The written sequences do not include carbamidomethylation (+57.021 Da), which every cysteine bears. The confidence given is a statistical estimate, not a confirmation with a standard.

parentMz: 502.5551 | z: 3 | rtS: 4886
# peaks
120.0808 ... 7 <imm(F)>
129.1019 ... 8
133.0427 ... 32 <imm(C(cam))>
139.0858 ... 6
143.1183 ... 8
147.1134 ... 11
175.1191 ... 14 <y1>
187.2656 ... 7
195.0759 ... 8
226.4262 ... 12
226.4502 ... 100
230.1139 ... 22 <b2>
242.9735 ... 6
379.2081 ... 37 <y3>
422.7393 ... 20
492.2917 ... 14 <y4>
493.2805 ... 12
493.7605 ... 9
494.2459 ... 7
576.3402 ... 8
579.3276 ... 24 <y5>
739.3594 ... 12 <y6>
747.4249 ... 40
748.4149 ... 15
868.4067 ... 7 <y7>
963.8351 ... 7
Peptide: TQFTCECSIGFR
Probability correct: 99%
Elemental formula: C63H96N18O21S2 | Calculated mass: 1504.6439 Da | Backbone bonds with an ion: 7 of 11 | Source protein: Nidogen-1 (NID1, P14543) | Position in protein: 691-702 | Protein's organism: Homo sapiens | Precursor neutral mass: 1504.643 Da

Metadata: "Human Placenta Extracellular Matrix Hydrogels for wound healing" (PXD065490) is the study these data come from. Species sampled: Homo sapiens. Experimental condition: material: decellularized placental extracellular matrix. Protease: trypsin. Instrument of acquisition: Orbitrap Exploris 480.